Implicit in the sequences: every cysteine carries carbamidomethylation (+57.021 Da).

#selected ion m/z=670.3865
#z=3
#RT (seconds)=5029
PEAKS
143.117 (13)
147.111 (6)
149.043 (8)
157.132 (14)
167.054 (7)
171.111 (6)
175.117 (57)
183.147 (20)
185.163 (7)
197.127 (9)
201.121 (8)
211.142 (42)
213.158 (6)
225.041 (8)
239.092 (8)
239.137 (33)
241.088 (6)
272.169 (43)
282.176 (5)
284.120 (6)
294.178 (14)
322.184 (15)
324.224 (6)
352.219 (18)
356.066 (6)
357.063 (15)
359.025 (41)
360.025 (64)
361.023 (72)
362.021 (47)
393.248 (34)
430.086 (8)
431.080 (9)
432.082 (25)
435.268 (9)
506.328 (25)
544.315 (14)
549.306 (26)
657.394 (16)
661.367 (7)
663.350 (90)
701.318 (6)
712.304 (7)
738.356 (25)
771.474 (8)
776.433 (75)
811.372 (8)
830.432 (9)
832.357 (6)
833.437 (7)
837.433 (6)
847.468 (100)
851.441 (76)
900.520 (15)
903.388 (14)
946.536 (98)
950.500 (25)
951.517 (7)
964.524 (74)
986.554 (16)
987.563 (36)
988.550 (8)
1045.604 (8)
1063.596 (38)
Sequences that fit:
* LPPVVTEDLVVALNNLFR | 99%
Modified residues: none | Elemental formula: C93H153N23O26 | Theoretical neutral mass: 2008.1357 Da | Bond coverage: 12 of 17 | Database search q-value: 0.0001 | Order not shown by the fragments: L1-P2, P3-V5, T6-D8
Ion assignments:
y1 175.117
y2 322.184
y3 435.268
y4 549.306
y5 663.350
y6 776.433
y7 847.468
y8 946.536
y9 1045.604
b2 211.142
b5 506.328
b8 851.441
b9 964.524
b10 1063.596
b8-H2O 833.437
a2 183.147
VA-CO internal 143.117
VA internal 171.111
LV-CO internal 185.163
PV internal 197.127
VT internal 201.121
LV internal 213.158
PPV internal 294.178
PPVV internal 393.248

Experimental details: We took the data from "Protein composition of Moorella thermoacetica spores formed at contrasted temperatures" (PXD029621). The sample analysed here came from Moorella thermoacetica ATCC 39073. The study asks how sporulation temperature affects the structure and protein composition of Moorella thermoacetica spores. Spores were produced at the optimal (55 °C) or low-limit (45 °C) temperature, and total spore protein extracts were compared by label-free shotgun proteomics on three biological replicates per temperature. Sample details: strain: ATCC 39073; material: spores; treatment: sporulation at 55 °C; medium: meat liver agar; extract: total spore protein extract. Digest: trypsin. These are HCD spectra acquired on Exactive Plus.